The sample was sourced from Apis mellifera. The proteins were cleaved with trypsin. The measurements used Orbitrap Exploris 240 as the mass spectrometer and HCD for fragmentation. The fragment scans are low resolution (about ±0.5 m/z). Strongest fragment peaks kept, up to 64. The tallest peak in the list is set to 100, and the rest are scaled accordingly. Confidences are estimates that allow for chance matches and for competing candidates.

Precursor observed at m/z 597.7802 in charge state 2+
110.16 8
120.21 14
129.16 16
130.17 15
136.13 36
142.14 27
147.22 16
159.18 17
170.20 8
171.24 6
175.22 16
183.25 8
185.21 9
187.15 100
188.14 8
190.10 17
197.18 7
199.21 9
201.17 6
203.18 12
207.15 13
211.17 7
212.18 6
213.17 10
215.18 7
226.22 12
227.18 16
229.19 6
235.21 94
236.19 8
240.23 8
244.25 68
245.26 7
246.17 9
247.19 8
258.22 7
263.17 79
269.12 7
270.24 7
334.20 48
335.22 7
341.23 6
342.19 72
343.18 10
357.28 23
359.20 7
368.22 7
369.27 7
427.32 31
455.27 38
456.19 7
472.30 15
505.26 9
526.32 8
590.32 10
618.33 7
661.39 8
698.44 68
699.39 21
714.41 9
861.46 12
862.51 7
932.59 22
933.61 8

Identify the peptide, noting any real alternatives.
MMAYPEDLPK [firm, 99%]

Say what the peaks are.
y1: 147.22
y2: 244.25
y3: 357.28
y4: 472.30
y6: 698.44
y7: 861.46
y8: 932.59
b2: 263.17
b3: 334.20
y1-H2O: 129.16
y2-H2O: 226.22
y2-NH3: 227.18
b2-NH3: 246.17
a2: 235.21
Imm-Y: 136.13
y6 isotope: 699.39
y7 isotope: 862.51
y8 isotope: 933.61

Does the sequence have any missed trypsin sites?
No.

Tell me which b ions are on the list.
b2 and b3.